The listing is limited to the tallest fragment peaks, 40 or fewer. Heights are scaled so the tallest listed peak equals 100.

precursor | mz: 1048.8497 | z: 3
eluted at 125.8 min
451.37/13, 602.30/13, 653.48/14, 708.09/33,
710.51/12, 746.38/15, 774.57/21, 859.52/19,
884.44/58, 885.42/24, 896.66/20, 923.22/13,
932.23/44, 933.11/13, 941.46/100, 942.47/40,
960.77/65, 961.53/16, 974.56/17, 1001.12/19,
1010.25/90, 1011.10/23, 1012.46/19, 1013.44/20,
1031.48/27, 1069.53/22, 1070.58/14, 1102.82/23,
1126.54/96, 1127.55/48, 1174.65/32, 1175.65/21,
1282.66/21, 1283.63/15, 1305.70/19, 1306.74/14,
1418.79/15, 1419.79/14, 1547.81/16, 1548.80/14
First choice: (tmtpro)-LQEALDAEMLEDEAGVGGAGPGGAC(triox)K(tmtpro) - high
PTMs: a TMTpro tag on the N-terminus, trioxidation on C25 and a TMTpro tag on K26
Elemental formula: C118[13C]14H216N30[15N]4O49S2
Theoretical neutral mass: 3143.5248 Da
Explained intensity: 87%
Bonds covered: 17 of 25
Protein's organism: Rattus norvegicus
Order not shown by the fragments: L1-A4, A7-E8, D12-E13, P21-A24
Fragment matches: 941.46 is y7; 1126.54 is y10; 1010.25 is b16++; 960.77 is b15++; 884.44 is y6; 1127.55 is y10 iso1; 932.23 is b14++; 942.47 is y7 iso1; 1174.65 is b8; 885.42 is y6 iso1; 1102.82 is b19++; 1069.53 is y9; 1282.66 is y12; 1175.65 is b8 iso1; 774.57 is b11++; 896.66 is b13++; 1305.70 is b9; 1001.12 is b16-H2O++; 1012.46 is y8; 859.52 is b5; 974.56 is b6; 1547.81 is b11; 1418.79 is b10; 746.38 is b4; 1283.63 is y12 iso1; 1419.79 is b10 iso1; 1306.74 is b9 iso1; 1548.80 is b11 iso1; 653.48 is b9++; 1070.58 is y9 iso1; 923.22 is b14-H2O++; 451.37 is y1; 602.30 is y2

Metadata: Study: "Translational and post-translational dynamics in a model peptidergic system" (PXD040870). Species: Rattus norvegicus. Sample details: strain: Sprague Dawley; material: supraoptic nucleus (neuronal cell bodies); group: treatments mixed within TMT plex: control and 48 h water deprivation; fraction: 12. Protease: trypsin. How were the spectra acquired? On Orbitrap Fusion Lumos, using CID. The fragment scans are low resolution (about ±0.5 m/z).